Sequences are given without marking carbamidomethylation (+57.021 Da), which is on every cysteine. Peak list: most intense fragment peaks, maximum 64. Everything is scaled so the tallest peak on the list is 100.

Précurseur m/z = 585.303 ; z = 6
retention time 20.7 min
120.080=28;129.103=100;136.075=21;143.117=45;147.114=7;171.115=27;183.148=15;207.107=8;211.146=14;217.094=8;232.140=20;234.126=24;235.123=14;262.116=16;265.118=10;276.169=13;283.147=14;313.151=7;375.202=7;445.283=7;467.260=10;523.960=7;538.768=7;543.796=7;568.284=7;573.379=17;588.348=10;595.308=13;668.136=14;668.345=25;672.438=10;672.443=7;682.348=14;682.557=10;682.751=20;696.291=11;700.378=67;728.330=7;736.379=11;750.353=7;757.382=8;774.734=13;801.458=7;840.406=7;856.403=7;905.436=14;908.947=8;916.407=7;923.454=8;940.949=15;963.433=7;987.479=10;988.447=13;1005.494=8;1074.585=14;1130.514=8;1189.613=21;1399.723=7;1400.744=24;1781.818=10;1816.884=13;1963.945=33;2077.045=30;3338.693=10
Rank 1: VAYFKGEGSFVDEHTVNVKPIDGSEEVKLNAK - 90%
Modified residues: none
Theoretical neutral mass: 3505.7729 Da
Matched intensity: 43%
Cleavages seen: 10 of 31
Order not fixed by the main ion series: V1-A2, Y3-V11, D12-N17, V18-K19, P20-I21, G23-E26, L29-A31
Assignments:
imm. F: 120.08
y1-H2O+: 129.10
imm. Y: 136.08
a2+: 143.12
y1+: 147.11
b2+: 171.12
y4+: 445.28
y13+++: 467.26
y5+: 573.38
y11++: 595.31
y6+: 672.44
y13++: 700.38
y21+++: 774.73
b17++: 940.95
y10+: 1074.59
y11+: 1189.61
y13+: 1399.72

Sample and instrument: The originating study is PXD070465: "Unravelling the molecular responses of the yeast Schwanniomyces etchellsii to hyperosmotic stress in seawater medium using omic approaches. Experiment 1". Experimental condition: organism: Schwanniomyces etchellsii; strain: CECT 11406; material: yeast cells. Protease used: trypsin. What were the spectra measured on? TripleTOF 6600+.